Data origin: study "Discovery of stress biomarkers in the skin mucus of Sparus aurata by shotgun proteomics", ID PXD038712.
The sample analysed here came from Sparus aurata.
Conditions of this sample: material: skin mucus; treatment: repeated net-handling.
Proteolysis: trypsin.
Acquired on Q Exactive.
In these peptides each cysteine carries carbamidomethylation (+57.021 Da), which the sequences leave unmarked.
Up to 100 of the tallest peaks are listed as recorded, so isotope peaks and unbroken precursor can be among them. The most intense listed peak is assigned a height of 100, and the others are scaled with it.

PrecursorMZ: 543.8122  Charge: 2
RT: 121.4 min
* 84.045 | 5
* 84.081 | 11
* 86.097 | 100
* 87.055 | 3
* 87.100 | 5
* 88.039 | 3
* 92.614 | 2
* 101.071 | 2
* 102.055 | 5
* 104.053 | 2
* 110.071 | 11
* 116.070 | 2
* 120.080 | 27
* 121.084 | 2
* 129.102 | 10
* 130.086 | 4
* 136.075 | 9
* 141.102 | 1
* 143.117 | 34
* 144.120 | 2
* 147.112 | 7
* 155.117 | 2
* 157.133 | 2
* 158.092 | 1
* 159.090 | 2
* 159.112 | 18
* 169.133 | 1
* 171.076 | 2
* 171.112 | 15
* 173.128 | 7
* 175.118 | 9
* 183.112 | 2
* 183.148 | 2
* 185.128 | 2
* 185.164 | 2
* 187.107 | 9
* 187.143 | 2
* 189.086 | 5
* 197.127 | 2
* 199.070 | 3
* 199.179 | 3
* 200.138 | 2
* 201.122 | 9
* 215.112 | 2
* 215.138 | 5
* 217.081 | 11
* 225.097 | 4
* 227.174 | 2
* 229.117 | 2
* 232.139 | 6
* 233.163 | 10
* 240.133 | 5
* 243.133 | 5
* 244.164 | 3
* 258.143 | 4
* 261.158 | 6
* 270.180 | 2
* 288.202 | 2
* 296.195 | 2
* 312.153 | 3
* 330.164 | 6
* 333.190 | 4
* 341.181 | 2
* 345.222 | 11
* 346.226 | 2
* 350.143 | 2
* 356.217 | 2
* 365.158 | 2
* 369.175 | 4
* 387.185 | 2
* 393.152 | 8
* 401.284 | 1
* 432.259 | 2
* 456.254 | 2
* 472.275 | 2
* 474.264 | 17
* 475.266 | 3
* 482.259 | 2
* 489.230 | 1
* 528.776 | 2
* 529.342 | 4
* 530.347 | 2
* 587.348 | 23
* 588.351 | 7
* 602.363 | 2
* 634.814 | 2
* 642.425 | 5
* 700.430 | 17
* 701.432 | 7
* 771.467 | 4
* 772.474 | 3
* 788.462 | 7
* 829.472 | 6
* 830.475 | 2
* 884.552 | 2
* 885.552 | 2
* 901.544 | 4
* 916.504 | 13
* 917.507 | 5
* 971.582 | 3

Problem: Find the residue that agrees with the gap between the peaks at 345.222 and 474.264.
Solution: The separation is 129.042, consistent with glutamate (E) at residue mass 129.043.

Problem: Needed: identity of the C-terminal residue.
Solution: Arginine, written R.

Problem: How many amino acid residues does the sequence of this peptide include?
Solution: A total of 10 residues.

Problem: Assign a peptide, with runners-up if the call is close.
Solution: GLSELLEIGR, probability 0.99

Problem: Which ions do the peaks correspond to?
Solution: 175.118 y1, 232.139 y2, 345.222 y3, 474.264 y4, 587.348 y5, 700.430 y6, 829.472 y7, 916.504 y8, 171.112 b2, 258.143 b3, 387.185 b4, 158.092 y1-NH3, 215.112 y2-NH3, 456.254 y4-H2O, 240.133 b3-H2O, 369.175 b4-H2O, 482.259 b5-H2O, 143.117 a2, 189.086 internal SE-CO, 199.070 internal SE-H2O, 199.179 internal LL-CO, 215.138 internal EL-CO, 217.081 internal SE, 227.174 internal LL, 243.133 internal EL, 312.153 internal LSE-H2O, 330.164 internal LSE, 356.217 internal ELL, 84.045 E-H2O immonium, 86.097 L/I immonium, 102.055 E immonium, 87.100 L/I immonium+i, 144.120 a2+i, 346.226 y3+i, 475.266 y4+i, 588.351 y5+i, 701.432 y6+i, 830.475 y7+i, 917.507 y8+i
Likely co-fragmented peptide: LSLEIQILR, charge 2, m/z 542.84; its peaks: 201.122 b2, 288.202 y2, 401.284 y3, 529.342 y4, 642.425 y5, 771.467 y6, 884.552 y7, 971.582 y8